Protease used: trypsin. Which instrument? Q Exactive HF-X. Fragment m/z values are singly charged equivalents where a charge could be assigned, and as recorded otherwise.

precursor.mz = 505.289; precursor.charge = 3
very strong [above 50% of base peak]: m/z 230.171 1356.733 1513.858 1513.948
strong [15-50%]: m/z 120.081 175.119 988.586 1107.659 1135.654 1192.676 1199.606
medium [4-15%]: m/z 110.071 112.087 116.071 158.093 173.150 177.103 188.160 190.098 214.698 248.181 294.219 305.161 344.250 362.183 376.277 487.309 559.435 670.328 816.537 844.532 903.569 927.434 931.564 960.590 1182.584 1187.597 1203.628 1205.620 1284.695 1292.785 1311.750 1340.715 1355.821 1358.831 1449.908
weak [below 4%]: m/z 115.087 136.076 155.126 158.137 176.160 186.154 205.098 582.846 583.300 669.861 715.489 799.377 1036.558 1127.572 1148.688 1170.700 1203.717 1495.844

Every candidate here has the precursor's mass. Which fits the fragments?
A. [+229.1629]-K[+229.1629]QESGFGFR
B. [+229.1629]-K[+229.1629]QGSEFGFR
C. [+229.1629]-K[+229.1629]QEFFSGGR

Which one? A, [+229.1629]-K[+229.1629]QESGFGFR. Matched b and y ion counts: 12 for A, 8 for B and 7 for C.

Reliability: 99%
Annotation: 175.12: y1 | 583.30: y5 | 670.33: y6 | 799.38: y7 | 927.43: y8 | 294.22: b1(2+) | 715.49: b2 | 844.53: b3 | 931.56: b4 | 988.59: b5 | 1135.65: b6 | 1192.68: b7 | 158.09: y1-NH3 | 305.16: y2-NH3 | 362.18: y3-NH3 | 559.44: a1 | 816.54: a3 | 903.57: a4 | 960.59: a5 | 1107.66: a6 | 1513.86: parent | 112.09: R-NH3 immonium | 120.08: F immonium | 230.17: tag ion